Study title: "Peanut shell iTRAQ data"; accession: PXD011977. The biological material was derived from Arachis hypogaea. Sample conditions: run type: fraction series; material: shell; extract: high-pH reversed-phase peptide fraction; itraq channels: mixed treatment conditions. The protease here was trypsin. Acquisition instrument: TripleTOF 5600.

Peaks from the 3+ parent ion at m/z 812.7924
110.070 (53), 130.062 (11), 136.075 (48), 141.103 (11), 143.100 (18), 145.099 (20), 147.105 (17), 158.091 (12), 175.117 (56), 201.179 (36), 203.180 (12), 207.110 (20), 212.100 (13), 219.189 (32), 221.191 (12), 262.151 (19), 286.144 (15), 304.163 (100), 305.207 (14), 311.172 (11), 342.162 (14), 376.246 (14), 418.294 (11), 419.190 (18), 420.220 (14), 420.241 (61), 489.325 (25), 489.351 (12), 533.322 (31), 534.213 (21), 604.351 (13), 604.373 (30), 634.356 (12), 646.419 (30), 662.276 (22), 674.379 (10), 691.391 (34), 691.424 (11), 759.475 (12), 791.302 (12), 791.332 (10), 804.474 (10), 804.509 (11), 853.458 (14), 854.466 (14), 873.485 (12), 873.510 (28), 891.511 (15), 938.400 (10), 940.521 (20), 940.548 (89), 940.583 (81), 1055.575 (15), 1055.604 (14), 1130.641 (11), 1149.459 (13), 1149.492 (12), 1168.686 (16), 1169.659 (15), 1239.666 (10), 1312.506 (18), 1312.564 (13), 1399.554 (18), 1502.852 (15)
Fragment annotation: y1 +R = 175.117; y8 = 940.548; y9 +D = 1055.575; y10 +I = 1168.686; b1 +[+304.2054]-N[+0.9840] = 420.241; b2 +L = 533.322; b3 +I = 646.419; b8 = 1130.641; b9^2 +H = 634.356; y1-NH3 = 158.091; internal PNV = 311.172; Imm-H = 110.070
Plausible peptides:
#1 [+304.2054]-N[+0.9840]LILQGDAHIDPNVLQLTR picked at isotope +1 - outside chance